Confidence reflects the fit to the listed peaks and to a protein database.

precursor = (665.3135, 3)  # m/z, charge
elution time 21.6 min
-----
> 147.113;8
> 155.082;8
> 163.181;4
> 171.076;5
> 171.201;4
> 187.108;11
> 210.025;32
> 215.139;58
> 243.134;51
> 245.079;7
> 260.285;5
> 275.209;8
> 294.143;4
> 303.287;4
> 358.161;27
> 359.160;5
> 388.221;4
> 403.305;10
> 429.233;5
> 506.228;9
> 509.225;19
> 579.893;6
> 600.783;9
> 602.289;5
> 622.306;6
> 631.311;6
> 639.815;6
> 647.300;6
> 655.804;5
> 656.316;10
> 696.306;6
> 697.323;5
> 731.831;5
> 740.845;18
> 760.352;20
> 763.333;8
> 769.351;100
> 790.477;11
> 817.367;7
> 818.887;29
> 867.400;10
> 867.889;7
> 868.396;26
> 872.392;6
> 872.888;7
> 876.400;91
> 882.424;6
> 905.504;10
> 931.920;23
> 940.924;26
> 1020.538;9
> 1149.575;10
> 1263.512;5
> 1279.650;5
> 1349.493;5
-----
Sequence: IEDVGSDEEDDSGKDKKK
Confidence in the match: 0.99
Modifications: none
Calculated monoisotopic mass: 1992.9124 Da
Intensity explained: 69%
Observed mass: 1992.919 Da
Annotation:
| m/z | ion |
|---|---|
| 147.113 | y1 |
| 215.139 | a2 |
| 243.134 | b2 |
| 245.079 | internal ED |
| 275.209 | y2 |
| 358.161 | b3 |
| 359.160 | internal DVGS |
| 403.305 | y3 |
| 639.815 | y11++ |
| 697.323 | y12++ |
| 731.831 | y13-H2O++ |
| 740.845 | y13++ |
| 760.352 | y14-H2O++ |
| 769.351 | y14++ |
| 790.477 | y7 |
| 818.887 | y15++ |
| 867.400 | y16-H2O++ |
| 867.889 | y16-NH3++ |
| 876.400 | y16++ |
| 905.504 | y8 |
| 931.920 | y17-H2O++ |
| 940.924 | y17++ |
| 1020.538 | y9 |
| 1149.575 | y10 |

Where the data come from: Sample species: Homo sapiens. Enzymatic digestion was performed using trypsin. Fragmentation: HCD.